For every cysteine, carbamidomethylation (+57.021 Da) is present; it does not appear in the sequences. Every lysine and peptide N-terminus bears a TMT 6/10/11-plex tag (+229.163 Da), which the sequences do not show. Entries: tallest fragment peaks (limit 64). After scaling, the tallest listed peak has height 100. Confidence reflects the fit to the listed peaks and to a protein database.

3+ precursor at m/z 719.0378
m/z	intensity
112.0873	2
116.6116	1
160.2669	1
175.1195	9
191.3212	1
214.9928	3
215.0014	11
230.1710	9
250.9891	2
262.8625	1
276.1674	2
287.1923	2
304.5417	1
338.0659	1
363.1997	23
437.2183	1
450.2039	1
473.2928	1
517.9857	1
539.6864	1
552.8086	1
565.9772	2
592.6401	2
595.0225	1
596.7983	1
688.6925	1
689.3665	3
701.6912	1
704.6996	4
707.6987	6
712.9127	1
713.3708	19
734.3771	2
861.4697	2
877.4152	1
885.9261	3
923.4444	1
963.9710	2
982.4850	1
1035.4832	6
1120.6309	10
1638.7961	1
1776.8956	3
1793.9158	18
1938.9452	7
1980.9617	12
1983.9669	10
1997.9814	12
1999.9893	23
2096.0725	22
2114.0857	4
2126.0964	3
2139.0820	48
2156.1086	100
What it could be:
- GVSSESSGDREKDSTR: 0.90
Modified residues: only the fixed ones
Calculated mass: 2154.0918 Da
Mass error: -0.1 ppm
Bond coverage: 7 of 15
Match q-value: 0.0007
Protein: Splicing factor 3B subunit 2 (SF3B2, Q13435)
Organism: Homo sapiens
Observed mass: 2154.092 Da
Order taken from the database: V2-S3, S4-E5, S6-D9, R10-D13
Matched peaks:
- 112.0873: immonium R-NH3
- 175.1195: y1+
- 230.1710: intact tag
- 276.1674: y2+
- 287.1923: b1+
- 363.1997: y3+
- 473.2928: b3+
- 689.3665: b5+
- 713.3708: prec-NH3+++
- 982.4850: b15-NH3++
- 1035.4832: b9+
- 1120.6309: y7+

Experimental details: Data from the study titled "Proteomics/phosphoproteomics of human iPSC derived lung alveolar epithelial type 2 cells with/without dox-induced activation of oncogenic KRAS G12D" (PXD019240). Organism: Homo sapiens. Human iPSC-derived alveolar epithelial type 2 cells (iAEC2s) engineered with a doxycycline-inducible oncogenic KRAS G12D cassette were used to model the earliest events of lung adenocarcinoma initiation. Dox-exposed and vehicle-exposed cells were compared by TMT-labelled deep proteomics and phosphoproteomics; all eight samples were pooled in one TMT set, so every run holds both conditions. Experimental condition: strain: iPSC line with NKX2-1 GFP and SFTPC tdTomato reporters; material: iPSC-derived alveolar epithelial type 2 cells; genotype: doxycycline-inducible KRAS G12D in AAVS1; extract: whole proteome; tmt mix: doxycycline vs vehicle. Digestion was done with trypsin. MS instrument: Q Exactive HF-X. Peaks come from MaxQuant's processed lists, in which most multiply charged fragments are given as 1+.